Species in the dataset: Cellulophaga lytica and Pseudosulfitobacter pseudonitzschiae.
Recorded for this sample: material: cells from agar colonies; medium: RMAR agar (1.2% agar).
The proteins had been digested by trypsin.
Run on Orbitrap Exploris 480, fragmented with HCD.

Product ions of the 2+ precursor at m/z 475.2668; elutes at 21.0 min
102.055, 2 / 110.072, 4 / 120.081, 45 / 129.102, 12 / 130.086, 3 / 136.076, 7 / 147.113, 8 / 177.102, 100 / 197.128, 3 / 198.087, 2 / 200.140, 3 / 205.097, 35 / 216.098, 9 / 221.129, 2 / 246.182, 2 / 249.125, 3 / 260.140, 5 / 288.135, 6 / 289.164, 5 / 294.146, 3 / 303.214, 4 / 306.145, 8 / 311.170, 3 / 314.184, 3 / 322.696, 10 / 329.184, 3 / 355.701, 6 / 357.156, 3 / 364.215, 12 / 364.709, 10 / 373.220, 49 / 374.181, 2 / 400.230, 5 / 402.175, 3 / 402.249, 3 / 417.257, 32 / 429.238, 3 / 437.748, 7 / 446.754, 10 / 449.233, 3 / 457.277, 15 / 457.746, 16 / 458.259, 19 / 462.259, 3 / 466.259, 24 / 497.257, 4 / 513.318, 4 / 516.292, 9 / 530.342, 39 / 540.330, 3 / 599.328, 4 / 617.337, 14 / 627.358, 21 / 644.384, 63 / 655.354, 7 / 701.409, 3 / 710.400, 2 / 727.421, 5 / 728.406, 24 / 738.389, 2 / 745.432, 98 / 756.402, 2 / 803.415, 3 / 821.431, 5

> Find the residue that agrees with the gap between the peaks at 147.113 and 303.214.
The peaks are 156.101 apart, matching arginine (R) with residue mass 156.101.

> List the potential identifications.
GFTNINRK - very high, 99%

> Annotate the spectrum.
177.102,a2
745.432,y6
644.384,y5
373.220,y6²⁺
120.081,imm(F)
530.342,y4
205.097,b2
417.257,y3
728.406,y6-NH3
466.259,p-H2O²⁺
627.358,y5-NH3
129.102,y1-H2O
364.215,y6-H2O²⁺
446.754,y7²⁺
364.709,y6-NH3²⁺
322.696,y5²⁺
216.098,int. TN
306.145,b3
147.113,y1
437.748,y7-H2O²⁺
288.135,b3-H2O
727.421,y6-H2O
400.230,y3-NH3
303.214,y2
513.318,y4-NH3
803.415,b7
249.125,int. FT
402.175,b4-H2O
311.170,int. TNI-H2O
329.184,int. TNI
130.086,y1-NH3
314.184,y5-NH3²⁺
198.087,int. TN-H2O
221.129,int. FT-CO

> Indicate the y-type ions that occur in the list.
y1, y2, y3, y4, y5, y6 and y7.

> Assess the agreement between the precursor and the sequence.
The calculated value is m/z 475.2643, and the resulting error is +5.2 ppm.